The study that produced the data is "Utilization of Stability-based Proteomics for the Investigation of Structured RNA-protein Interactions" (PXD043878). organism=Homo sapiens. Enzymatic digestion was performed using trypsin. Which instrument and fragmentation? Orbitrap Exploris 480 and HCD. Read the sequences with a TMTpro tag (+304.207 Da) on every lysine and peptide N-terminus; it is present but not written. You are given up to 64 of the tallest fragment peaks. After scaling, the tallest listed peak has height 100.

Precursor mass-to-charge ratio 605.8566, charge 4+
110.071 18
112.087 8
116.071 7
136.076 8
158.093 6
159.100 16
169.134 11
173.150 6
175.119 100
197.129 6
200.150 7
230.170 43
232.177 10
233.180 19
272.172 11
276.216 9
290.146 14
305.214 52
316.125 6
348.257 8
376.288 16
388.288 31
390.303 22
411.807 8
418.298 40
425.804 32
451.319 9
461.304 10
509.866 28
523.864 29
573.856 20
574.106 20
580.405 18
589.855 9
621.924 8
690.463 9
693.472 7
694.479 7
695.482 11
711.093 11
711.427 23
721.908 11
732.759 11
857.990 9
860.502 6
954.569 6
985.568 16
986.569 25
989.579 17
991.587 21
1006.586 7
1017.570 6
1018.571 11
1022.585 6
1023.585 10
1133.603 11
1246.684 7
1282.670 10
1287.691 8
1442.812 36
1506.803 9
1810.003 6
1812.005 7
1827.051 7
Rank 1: IKPVLM[Oxidation]M[Oxidation]NKMDR
ID confidence: tentative, 45%
Lower-ranked matches: IKPVLMM[Oxidation]NKM[Oxidation]DR [doubtful, 30%]; IKPVLM[Oxidation]MNKM[Oxidation]DR [doubtful, 20%]
The doubt is over which residue is modified.
Source protein: Elongation factor 2 (EEF2, P13639) | Location: 151-162 | Organism: Homo sapiens | Measured neutral mass: 2419.397 Da
Fragment ions (top candidate): 112.087 -> imm. R-NH3, 158.093 -> y1-NH3, 175.119 -> y1, 290.146 -> y2, 305.214 -> whole tag, 390.303 -> a1, 418.298 -> b1, 425.804 -> b2++, 523.864 -> b4++, 580.405 -> b5++, 589.855 -> p-CH4SO++++, 711.093 -> b10+++, 711.427 -> b10+++ isotope, 1506.803 -> y10-CH4SO